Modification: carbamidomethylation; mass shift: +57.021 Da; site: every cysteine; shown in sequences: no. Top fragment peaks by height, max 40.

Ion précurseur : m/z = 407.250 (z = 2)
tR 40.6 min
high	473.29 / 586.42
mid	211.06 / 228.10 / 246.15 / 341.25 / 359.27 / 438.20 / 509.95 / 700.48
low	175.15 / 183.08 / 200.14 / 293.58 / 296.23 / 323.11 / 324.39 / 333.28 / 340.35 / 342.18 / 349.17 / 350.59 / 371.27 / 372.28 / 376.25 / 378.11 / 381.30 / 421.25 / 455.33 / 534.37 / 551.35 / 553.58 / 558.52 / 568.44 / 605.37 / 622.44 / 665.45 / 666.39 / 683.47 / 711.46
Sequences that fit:
1. LNLNLAR - almost certain, 99%
Chemical formula: C35H64N12O10
Share of listed intensity explained: 75%
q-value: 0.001
Observed mass: 812.485 Da
Termini: one end was not made by the enzyme
Order taken from the database: none
Fragment matches: 586.42 -> y5; 473.29 -> y4; 228.10 -> b2; 359.27 -> y3; 246.15 -> y2; 700.48 -> y6; 438.20 -> b4-NH3; 341.25 -> b3; 211.06 -> b2-NH3; 175.15 -> y1; 683.47 -> y6-NH3; 551.35 -> b5-NH3; 455.33 -> b4; 200.14 -> a2; 622.44 -> b6-NH3

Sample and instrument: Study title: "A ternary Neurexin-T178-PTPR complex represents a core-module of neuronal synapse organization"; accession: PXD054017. Organisms in this study: Mus musculus and Rattus norvegicus. Recorded for this sample: material: brain membrane fraction; genotype: HA-CBLN1 knock-in; treatment: affinity purification with anti-HA-CBLN1; method: Orbitrap Elite, CID top10. Proteins were subjected to digestion with trypsin. The fragment scans are low resolution (about ±0.5 m/z).